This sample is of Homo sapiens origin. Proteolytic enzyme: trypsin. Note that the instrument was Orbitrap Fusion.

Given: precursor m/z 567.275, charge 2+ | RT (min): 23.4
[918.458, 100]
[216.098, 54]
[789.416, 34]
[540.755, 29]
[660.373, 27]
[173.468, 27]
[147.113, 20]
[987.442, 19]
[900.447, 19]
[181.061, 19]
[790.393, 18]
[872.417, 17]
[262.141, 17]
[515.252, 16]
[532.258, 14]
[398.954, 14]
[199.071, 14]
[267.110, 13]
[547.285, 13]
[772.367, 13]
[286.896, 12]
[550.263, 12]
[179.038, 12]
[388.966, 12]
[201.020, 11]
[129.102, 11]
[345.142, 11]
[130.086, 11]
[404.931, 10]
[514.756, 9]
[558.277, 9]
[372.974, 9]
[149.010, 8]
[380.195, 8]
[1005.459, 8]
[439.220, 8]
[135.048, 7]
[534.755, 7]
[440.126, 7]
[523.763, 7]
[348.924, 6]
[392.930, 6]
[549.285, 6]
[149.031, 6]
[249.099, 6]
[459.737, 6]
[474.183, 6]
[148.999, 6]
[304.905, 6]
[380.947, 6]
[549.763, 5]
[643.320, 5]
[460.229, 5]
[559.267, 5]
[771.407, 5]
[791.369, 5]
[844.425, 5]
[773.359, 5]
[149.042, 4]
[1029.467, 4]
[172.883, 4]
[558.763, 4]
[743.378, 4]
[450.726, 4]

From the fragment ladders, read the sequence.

Converting the precursor at m/z 567.275 (2+) to neutral mass gives 1132.535 Da.

Beginning at water plus a proton (19.018), read the y ions from the C-terminus:
y1 147.113: +128.095 = K
y2 262.141: +115.028 = D
y4 547.285: +285.144 = a gap that may be E + R, or V + W (this step gives no order)
y5 660.373: +113.088 = L/I
y6 789.416: +129.043 = E
y7 918.458: +129.042 = E
MH+ - last y ion: 215.08 = a gap that may be N + T, or Q + S (this step gives no order)

b series, read from the N-terminus, beginning at a proton (1.007):
b2 216.098: +215.091 = a gap that may be N + T, or Q + S (this step gives no order)
b3 345.142: +129.044 = E
b4 474.183: +129.041 = E
b6 743.378: +269.195 = a gap that may be L/I + R (this step gives no order)
b7 872.417: +129.039 = E
b8 987.442: +115.025 = D
Whole peptide (MH+, less water) minus the last b ion: 128.09 = K

Given the precursor mass, the b ion at 743.378 and the y ion at 547.285 break bonds that are 156.11 apart: R

From these steps alone: [gap 215.091]EELREDK. I and L are not distinguished.

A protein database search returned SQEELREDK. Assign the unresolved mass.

The gap of 215.091 is SQ, calculated 215.091.
Total: 1132.536 Da calculated, 1132.535 Da from the precursor.

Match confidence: 99%
Matched peaks: 918.46: y7, 216.10: b2, 789.42: y6, 660.37: y5, 147.11: y1, 987.44: b8, 900.45: y7-H2O, 872.42: b7, 262.14: y2, 515.25: y8-NH3++, 199.07: b2-NH3, 547.29: y4, 129.10: y1-H2O, 345.14: b3, 130.09: y1-NH3, 514.76: y8-H2O++, 558.28: prec-H2O++, 523.76: y8++, 459.74: y7++, 474.18: b4, 559.27: prec-NH3++ iso1, 771.41: y6-H2O, 844.43: a7, 558.76: prec-NH3++, 743.38: b6, 450.73: y7-H2O++